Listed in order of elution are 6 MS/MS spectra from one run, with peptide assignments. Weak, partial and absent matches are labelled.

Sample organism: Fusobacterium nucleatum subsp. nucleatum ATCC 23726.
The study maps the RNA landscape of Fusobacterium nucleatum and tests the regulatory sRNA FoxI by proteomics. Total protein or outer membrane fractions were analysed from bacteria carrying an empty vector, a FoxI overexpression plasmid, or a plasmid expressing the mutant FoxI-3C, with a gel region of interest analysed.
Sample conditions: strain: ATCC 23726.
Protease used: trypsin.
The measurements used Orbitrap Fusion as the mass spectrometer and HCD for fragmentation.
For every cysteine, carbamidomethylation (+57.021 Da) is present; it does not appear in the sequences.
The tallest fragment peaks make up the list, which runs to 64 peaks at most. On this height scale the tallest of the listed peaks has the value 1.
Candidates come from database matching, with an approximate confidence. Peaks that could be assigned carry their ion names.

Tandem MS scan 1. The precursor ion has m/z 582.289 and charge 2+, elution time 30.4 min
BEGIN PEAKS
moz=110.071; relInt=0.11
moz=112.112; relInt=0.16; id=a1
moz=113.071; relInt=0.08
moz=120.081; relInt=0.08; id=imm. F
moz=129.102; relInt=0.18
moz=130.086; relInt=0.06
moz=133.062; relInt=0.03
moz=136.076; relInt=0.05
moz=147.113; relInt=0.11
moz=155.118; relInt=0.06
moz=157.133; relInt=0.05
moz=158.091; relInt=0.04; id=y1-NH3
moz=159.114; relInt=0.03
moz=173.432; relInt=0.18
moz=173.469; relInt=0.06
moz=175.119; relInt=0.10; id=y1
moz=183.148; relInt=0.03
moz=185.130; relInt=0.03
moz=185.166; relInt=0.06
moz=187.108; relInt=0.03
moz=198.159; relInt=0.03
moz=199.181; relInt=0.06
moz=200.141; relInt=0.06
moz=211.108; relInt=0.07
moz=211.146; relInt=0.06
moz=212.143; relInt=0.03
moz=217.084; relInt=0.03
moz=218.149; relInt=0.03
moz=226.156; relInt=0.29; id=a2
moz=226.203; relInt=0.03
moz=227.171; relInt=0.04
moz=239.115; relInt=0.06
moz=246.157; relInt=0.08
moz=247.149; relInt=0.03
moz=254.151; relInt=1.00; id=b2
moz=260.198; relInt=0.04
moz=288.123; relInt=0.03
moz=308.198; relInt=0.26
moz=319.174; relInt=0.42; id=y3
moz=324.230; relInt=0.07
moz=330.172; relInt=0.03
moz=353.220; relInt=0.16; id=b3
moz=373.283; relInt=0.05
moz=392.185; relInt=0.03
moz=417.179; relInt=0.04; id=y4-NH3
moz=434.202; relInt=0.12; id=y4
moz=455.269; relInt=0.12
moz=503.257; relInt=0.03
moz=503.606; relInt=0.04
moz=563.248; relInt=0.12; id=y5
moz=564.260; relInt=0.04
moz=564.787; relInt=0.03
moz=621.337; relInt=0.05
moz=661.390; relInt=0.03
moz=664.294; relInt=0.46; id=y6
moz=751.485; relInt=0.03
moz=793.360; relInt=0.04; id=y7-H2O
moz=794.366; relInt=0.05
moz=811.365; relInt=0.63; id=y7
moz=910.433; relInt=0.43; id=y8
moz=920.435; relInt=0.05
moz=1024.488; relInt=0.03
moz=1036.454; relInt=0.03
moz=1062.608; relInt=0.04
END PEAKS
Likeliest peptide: [+26.0157]-INVFTEDGSR
Estimated confidence: 0.85
Theoretical neutral mass: 1162.5619 Da
Protein match: Fe(3+) ions import ATP-binding protein FbpC (fbpC, Q8RGC8)

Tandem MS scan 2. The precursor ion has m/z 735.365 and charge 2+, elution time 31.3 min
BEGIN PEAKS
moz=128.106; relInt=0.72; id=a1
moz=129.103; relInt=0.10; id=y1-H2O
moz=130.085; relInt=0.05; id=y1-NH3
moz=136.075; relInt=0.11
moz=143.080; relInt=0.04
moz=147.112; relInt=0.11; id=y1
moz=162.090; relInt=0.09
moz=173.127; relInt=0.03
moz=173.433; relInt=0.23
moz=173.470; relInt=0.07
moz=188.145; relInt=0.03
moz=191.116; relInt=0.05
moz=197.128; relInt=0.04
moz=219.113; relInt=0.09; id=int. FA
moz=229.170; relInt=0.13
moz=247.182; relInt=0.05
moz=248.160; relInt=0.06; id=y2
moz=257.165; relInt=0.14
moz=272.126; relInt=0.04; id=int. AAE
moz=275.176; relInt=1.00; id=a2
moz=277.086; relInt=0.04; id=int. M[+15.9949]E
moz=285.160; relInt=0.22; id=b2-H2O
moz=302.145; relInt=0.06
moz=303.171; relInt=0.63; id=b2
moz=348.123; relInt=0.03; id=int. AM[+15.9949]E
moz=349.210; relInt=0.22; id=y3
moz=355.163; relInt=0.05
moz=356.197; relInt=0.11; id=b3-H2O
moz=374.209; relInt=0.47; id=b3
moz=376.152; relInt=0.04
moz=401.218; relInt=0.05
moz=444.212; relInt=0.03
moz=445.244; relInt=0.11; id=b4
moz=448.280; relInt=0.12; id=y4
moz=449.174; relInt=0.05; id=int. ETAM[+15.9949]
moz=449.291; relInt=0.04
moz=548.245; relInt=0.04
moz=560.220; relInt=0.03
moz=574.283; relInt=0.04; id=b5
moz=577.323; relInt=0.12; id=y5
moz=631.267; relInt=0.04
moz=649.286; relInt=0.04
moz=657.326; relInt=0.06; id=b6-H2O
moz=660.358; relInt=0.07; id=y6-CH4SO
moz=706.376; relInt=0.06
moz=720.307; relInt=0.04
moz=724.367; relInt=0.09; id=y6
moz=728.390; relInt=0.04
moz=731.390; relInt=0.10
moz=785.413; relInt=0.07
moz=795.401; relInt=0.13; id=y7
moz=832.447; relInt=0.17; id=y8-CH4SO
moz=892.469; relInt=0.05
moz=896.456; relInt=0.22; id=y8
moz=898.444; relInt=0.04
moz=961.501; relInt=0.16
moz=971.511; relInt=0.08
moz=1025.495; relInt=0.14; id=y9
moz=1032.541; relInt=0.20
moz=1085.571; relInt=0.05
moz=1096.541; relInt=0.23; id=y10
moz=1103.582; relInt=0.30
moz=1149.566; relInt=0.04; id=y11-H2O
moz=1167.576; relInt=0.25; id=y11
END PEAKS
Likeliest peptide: [+42.0106]-LFAAETAM[+15.9949]EVTTK
Estimated confidence: 0.80

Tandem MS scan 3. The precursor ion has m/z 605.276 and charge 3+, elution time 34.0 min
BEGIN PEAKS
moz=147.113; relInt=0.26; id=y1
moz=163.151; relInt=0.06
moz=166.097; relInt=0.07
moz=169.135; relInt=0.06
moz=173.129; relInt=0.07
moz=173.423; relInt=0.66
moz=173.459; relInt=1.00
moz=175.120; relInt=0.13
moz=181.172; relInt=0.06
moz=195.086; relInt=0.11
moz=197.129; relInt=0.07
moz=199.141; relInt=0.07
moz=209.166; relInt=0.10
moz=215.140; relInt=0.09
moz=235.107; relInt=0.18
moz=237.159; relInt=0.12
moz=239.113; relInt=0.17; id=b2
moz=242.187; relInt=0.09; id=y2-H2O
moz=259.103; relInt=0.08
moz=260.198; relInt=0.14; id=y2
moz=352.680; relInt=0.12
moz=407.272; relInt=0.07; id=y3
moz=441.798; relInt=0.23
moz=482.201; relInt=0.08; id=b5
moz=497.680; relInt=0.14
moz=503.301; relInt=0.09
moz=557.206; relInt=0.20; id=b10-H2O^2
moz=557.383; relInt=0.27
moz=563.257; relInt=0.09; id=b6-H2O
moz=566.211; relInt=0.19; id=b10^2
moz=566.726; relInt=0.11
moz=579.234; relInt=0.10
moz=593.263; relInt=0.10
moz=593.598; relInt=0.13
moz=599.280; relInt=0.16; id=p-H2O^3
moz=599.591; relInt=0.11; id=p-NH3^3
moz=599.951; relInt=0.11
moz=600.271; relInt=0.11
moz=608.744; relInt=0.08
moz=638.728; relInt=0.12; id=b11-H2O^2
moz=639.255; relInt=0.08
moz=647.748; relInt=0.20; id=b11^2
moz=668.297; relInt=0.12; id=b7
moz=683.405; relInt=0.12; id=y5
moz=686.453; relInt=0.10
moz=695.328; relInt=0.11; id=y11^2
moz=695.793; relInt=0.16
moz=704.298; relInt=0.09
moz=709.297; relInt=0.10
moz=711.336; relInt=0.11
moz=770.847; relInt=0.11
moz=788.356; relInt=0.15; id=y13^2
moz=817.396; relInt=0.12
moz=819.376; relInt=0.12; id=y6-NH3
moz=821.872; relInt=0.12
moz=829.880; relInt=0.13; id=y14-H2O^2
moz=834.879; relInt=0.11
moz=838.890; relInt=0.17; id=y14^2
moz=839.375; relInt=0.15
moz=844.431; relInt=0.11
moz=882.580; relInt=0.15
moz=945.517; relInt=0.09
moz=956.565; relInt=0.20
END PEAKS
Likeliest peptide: HTGEGVSYFDYIFIK with a calcium ion in place of two protons (+37.947 Da); the site is not settled
Estimated confidence: 0.90
Protein match: SH3b domain-containing protein (HMPREF0397_0745, D5RC10)

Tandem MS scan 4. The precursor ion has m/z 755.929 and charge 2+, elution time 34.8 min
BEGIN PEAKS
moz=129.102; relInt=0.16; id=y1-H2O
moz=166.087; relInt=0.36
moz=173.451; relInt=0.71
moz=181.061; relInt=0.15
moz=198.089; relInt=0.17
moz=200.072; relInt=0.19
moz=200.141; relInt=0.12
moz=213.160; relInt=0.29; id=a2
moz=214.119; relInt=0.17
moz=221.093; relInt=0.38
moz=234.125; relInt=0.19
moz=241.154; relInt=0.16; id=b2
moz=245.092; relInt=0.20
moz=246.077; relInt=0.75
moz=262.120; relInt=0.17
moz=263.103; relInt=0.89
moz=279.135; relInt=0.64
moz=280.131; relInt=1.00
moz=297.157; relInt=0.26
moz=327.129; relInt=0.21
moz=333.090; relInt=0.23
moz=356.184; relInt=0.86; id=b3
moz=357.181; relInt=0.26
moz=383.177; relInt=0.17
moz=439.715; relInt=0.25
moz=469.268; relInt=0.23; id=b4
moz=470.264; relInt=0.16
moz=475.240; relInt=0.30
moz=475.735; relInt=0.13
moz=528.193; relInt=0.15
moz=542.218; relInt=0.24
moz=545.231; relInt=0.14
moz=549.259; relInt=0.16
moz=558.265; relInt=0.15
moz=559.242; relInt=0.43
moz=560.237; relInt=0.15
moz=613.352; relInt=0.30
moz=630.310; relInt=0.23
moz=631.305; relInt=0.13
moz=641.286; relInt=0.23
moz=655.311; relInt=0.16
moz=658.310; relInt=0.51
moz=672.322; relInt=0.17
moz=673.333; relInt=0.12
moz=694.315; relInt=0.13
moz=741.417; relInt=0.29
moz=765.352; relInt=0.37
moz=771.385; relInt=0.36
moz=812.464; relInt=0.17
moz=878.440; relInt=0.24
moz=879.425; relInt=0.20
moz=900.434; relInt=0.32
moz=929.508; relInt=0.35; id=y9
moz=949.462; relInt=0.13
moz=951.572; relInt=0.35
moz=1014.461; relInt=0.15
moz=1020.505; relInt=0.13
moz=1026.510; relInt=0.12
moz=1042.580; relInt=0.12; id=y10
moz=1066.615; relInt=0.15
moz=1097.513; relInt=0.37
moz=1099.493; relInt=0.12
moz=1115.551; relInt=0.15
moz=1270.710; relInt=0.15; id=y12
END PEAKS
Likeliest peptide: [+42.0106]-VVDLIAEQGANVIK
Estimated confidence: 0.35

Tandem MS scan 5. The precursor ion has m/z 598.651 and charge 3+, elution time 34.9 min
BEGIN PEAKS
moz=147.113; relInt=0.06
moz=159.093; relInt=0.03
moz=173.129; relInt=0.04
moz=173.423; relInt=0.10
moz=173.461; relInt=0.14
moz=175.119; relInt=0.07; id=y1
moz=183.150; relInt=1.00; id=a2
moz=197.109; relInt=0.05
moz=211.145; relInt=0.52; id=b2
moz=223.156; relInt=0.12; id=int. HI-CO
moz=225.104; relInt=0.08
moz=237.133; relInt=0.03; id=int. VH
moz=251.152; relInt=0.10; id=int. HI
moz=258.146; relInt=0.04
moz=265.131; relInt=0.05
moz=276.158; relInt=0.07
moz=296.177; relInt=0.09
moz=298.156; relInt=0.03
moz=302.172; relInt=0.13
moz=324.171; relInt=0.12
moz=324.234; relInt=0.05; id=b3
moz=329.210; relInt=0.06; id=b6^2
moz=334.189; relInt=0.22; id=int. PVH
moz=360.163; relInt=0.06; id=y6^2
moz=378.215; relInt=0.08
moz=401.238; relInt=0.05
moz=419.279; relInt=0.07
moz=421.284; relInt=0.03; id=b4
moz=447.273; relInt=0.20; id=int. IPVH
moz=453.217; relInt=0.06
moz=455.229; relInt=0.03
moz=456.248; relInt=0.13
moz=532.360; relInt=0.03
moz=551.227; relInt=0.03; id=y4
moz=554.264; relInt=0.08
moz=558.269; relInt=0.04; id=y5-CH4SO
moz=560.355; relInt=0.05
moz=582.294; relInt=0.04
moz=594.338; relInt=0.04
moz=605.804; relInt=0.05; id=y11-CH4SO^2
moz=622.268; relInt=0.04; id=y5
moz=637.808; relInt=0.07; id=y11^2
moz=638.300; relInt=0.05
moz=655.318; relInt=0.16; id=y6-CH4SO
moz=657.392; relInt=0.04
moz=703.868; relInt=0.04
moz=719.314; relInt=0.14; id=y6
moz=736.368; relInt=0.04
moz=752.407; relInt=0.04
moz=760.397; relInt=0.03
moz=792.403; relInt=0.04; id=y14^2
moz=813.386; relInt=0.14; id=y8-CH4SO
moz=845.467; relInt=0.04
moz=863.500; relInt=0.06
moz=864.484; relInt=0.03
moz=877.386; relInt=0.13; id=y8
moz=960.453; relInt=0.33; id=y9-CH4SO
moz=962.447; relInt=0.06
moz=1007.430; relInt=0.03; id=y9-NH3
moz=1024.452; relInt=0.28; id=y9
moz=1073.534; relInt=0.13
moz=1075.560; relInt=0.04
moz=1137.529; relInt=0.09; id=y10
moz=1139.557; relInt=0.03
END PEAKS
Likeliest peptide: [+26.0157]-AIIPVHIFGTPANM[+15.9949]DR
Estimated confidence: 0.85
Theoretical neutral mass: 1792.9294 Da
Protein match: DegT/DnrJ/EryC1/StrS aminotransferase family protein (degT, D5RFH1)

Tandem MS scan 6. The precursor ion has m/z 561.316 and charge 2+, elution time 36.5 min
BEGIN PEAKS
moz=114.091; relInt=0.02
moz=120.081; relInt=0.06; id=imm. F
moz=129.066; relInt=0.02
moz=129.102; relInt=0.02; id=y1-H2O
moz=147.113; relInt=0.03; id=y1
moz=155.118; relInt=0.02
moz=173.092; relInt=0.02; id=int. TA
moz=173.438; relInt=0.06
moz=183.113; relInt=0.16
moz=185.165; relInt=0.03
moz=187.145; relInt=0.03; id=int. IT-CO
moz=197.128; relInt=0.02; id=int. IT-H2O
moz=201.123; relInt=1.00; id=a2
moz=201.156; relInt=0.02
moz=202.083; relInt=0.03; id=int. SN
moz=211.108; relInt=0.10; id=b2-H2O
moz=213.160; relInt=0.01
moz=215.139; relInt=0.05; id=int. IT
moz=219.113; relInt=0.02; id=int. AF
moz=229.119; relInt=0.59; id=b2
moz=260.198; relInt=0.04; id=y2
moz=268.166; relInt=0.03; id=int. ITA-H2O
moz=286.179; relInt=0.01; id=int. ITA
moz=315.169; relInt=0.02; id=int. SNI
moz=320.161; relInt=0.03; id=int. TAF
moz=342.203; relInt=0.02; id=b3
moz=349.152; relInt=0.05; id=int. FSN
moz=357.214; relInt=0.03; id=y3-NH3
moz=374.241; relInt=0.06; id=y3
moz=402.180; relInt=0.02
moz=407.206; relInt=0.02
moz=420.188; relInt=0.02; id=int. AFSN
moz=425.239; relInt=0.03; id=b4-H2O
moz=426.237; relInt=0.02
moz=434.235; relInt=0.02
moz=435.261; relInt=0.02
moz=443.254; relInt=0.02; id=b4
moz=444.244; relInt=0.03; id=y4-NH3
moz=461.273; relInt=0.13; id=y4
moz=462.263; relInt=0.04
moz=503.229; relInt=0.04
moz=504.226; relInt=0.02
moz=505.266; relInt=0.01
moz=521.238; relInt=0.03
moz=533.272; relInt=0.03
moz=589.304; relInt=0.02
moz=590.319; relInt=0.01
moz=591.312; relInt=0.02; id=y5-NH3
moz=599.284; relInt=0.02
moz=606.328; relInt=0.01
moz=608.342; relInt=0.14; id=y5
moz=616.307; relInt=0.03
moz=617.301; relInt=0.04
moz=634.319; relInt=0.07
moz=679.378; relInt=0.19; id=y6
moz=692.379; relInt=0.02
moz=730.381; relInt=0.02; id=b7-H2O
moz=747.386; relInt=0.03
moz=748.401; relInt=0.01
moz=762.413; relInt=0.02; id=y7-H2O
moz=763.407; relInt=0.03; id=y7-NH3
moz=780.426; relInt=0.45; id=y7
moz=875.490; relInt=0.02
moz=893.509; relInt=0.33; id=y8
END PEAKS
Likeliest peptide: [+27.9949]-SIITAFSNIK
Estimated confidence: 0.65
Lower-ranked matches: S[+27.9949]IITAFSNIK, probability 0.20
The fragments leave the site open.